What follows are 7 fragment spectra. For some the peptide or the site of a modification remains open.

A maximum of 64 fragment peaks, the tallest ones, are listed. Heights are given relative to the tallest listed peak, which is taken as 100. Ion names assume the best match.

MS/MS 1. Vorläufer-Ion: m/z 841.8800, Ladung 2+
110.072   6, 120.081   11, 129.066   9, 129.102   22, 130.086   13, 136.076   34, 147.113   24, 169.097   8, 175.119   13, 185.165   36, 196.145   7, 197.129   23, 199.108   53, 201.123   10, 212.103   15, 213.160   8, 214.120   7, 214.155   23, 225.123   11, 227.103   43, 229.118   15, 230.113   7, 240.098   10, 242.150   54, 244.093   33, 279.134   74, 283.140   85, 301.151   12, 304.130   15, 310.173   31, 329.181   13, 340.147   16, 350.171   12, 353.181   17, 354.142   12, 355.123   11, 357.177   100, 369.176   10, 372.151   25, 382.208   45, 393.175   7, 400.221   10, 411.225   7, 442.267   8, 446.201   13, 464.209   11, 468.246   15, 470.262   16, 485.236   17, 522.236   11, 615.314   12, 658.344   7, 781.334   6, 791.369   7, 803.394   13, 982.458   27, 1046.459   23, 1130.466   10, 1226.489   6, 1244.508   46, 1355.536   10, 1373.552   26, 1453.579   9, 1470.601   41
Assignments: y1 +K (147.11) | y2 +Y (310.17) | y3 +T (411.23) | y4 +G (468.25) | y5 +F (615.31) | y7 +ST (803.39) | y10 +DD[-18.0106]D (1130.47) | y11 +N (1244.51) | y12 +E (1373.55) | y13 +P (1470.60) | b2 +LV (213.16) | y1-H2O (129.10) | y1-NH3 (130.09) | y11-H2O (1226.49) | y12-H2O (1355.54) | y13-NH3 (1453.58) | a2 (185.17) | int(STFG) (393.18) | imm. F (120.08) | imm. Y (136.08)
Best candidate: LVPENDD[-18.0106]DSTFGTYK (confidence 30%); else LVPEND[-18.0106]DDSTFGTYK (confidence 30%); else LVPENDDD[-18.0106]STFGTYK (confidence 30%)
Too few site-determining ions to place the modification firmly.

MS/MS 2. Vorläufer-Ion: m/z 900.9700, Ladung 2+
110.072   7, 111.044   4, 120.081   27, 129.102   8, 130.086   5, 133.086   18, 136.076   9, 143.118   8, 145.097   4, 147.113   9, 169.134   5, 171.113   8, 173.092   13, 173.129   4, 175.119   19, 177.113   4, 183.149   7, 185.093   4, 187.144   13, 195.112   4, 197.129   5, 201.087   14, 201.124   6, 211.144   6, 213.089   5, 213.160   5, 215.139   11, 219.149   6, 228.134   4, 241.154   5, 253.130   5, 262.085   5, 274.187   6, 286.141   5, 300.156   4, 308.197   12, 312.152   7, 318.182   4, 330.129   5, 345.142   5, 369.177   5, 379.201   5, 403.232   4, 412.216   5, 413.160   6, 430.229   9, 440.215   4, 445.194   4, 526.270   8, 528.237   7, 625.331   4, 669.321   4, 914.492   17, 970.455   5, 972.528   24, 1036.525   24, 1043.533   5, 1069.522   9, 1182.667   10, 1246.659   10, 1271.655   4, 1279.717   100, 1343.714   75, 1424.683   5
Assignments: y1 +R (175.12) | y2 +V (274.19) | y8 (1036.53) | y10 +PL (1246.66) | y11 +P (1343.71) | b2 +TA (173.09) | b4 +DG (345.14) | y8-CH4SO (972.53) | y10-CH4SO (1182.67) | y11-CH4SO (1279.72) | b5-H2O (440.22) | a2 (145.10) | int(DGL) (286.14) | int(LPP) (308.20)
Best candidate: TADGLPPLPM[+15.9949]QISW[+3.9949]VR (confidence 35%); else something else (confidence 65%)

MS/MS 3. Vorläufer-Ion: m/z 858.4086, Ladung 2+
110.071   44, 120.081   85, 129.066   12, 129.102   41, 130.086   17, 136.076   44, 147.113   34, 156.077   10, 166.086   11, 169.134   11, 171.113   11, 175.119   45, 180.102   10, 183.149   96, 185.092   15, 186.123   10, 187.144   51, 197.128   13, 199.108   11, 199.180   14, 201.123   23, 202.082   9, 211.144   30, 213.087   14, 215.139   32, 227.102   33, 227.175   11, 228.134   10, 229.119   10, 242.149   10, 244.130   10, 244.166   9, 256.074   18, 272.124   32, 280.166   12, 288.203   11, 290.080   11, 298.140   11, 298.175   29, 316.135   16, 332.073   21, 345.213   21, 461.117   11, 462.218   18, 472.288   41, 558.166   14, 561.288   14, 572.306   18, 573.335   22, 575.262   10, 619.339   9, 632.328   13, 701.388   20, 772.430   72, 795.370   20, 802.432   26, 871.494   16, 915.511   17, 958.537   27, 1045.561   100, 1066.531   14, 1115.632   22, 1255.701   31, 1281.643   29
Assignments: y1 +R (175.12) | y4 +PLS (472.29) | y5 +T (573.34) | y6 +Q (701.39) | y7 +A (772.43) | y8 +V (871.49) | y9 +S (958.54) | y10 +S (1045.56) | y12 +PI (1255.70) | b3 +C[+39.9949]GM (332.07) | b4 +E (461.12) | b5 +P (558.17) | int(PIS-H2O) (280.17) | int(PIS) (298.18)
Best candidate: C[+39.9949]GMEPISSVAQTPLSR (confidence 70%); else something else (confidence 30%)

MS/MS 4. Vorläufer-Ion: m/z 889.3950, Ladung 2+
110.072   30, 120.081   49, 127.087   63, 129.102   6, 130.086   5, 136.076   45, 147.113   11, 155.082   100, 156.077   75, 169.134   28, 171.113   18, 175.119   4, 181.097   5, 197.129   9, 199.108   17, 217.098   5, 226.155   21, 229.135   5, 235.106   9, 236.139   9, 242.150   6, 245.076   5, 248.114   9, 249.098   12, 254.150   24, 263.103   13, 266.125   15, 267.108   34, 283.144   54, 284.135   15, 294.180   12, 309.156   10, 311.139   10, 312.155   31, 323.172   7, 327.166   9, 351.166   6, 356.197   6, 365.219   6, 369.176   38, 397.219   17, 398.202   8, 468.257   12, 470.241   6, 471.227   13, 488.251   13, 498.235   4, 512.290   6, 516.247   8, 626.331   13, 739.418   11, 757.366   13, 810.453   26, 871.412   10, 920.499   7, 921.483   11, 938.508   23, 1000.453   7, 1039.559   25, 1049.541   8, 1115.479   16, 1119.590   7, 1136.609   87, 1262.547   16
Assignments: y1 +H (156.08) | y2 +Q (284.14) | y3 +L (397.22) | y4 +A (468.26) | y7 +GMT (757.37) | y8 +N (871.41) | y9 +E (1000.45) | y10 +D (1115.48) | y11 +F (1262.55) | b2 +GP (155.08) | b3 +V (254.15) | b4 +D (369.18) | b5 +F (516.25) | y2-H2O (266.13) | y2-NH3 (267.11) | b3-H2O (236.14) | b4-H2O (351.17) | b5-H2O (498.24) | a2 (127.09) | a3 (226.16) | a5 (488.25) | int(PV-CO) (169.13) | int(PV) (197.13) | int(DF-CO) (235.11) | int(LQ) (242.15) | int(DE) (245.08) | int(DF) (263.10) | int(PVD) (312.16) | imm. H (110.07) | imm. F (120.08)
Best candidate: GPVDFFDENGMTALQH (confidence 99%)
Modifications: none | Specificity: one end was not made by the enzyme

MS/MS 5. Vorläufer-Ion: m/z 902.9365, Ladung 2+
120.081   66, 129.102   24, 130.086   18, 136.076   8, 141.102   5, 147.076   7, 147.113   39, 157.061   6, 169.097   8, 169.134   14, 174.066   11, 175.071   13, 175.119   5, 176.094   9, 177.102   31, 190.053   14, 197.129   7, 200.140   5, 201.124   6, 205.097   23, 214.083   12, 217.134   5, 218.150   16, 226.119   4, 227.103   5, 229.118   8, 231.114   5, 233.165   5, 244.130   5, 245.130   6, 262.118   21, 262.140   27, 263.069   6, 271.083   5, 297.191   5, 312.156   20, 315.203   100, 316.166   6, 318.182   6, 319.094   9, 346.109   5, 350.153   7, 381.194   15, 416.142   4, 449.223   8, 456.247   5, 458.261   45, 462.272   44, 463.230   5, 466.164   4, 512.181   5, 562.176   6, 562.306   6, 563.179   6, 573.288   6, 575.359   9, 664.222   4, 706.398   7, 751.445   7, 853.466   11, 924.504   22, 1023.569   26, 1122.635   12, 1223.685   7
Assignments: y1 +K (147.11) | y2 +A (218.15) | y3 +P (315.20) | y4 +F (462.27) | y5 +I (575.36) | y6 +M (706.40) | y7 +F (853.47) | y8 +A (924.50) | y9 +V (1023.57) | y10 +V (1122.64) | y11 +T (1223.69) | b2 +SS (175.07) | y1-H2O (129.10) | y1-NH3 (130.09) | y2-H2O (200.14) | y2-NH3 (201.12) | y3-H2O (297.19) | b2-H2O (157.06) | b3-H2O (214.08) | b5-H2O (416.14) | b6-H2O (563.18) | b7-H2O (664.22) | a2 (147.08) | int(PA-CO) (141.10) | int(PA) (169.10) | int(MI) (245.13) | int(DM[+15.9949]) (263.07) | int(FPA) (316.17) | int(VAF) (318.18) | int(AFM) (350.15) | int(VAFM) (449.22) | imm. F (120.08)
Best candidate: SSGSDM[+15.9949]TVVAFMIFPAK via the M+1 peak (confidence 99%)
Modifications: oxidation on M6

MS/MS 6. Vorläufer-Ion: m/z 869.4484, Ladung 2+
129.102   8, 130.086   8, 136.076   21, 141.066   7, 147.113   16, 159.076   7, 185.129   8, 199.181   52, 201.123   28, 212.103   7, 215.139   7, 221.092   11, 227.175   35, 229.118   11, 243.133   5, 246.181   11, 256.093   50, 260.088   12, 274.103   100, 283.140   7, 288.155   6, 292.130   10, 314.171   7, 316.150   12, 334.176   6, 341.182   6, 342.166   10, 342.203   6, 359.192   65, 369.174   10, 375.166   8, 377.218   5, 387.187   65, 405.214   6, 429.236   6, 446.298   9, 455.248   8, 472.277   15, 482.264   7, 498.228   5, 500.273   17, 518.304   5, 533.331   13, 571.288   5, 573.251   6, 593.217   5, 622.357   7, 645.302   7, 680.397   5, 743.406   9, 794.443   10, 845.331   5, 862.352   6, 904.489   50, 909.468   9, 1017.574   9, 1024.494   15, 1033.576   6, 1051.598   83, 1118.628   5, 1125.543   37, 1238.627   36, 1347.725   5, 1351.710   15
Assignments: y1 +K (147.11) | y2 +V (246.18) | y4 +SI (446.30) | y5 +S (533.33) | y6 +F (680.40) | y7 +N (794.44) | y8 +D (909.47) | y9 +D (1024.49) | y10 +T (1125.54) | y11 +L (1238.63) | y12 +I (1351.71) | b2 +AS (159.08) | b3 +D (274.10) | b4 +I (387.19) | b5 +I (500.27) | y1-H2O (129.10) | y1-NH3 (130.09) | b2-H2O (141.07) | b3-H2O (256.09) | b4-H2O (369.17) | b5-H2O (482.26) | a4 (359.19) | a5 (472.28) | int(II-CO) (199.18) | int(SI) (201.12) | int(LT) (215.14) | int(II) (227.18) | int(DI) (229.12) | int(SSI) (288.16) | int(SDI) (316.15) | int(DII) (342.20) | int(SDII) (429.24)
Best candidate: ASDIILTDDNFSSIVK (confidence 99%)
Modifications: none | Specificity: one end was not made by the enzyme

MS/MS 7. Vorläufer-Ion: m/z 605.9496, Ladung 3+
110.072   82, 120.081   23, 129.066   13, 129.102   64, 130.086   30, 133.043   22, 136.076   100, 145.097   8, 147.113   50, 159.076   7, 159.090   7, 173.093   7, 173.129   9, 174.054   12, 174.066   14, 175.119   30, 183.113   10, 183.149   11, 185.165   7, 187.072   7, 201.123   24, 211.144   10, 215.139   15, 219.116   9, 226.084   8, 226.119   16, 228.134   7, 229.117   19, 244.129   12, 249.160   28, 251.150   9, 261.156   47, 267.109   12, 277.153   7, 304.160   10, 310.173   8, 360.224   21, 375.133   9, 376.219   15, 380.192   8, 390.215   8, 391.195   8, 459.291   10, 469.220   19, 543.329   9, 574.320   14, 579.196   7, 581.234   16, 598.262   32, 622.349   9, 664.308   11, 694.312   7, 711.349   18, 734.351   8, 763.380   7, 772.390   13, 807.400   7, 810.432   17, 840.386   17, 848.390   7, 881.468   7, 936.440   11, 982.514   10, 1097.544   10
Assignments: y1 +K (147.11) | y2 +N (261.16) | y3 +V (360.22) | y4 +V (459.29) | y5 +D (574.32) | y6 +C[+57.0215] (734.35) | y7 +N (848.39) | b3 +W[+31.9898]LH (469.22) | b4 +E (598.26) | b5 +I (711.35) | b6 +E (840.39) | y1-H2O (129.10) | y1-NH3 (130.09) | y2-NH3 (244.13) | int(C[+57.0215]DV) (375.13) | int(LHE) (380.19) | imm. H (110.07) | imm. C(cam) (133.04) | imm. W (159.09)
Best candidate: W[+31.9898]LHEIEQNC[+57.0215]DVVNK (confidence 85%); else something else (confidence 15%)
Modifications: dioxidation on W1 and carbamidomethylation on C9

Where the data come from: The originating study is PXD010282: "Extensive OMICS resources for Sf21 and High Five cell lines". Organisms in this study: Spodoptera frugiperda and Trichoplusia ni. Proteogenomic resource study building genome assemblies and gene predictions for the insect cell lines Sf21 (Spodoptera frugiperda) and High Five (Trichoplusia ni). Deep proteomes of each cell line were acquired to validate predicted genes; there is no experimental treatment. The proteins had been digested by trypsin. Where isotope peaks gave a fragment's charge, it was converted to its singly charged m/z.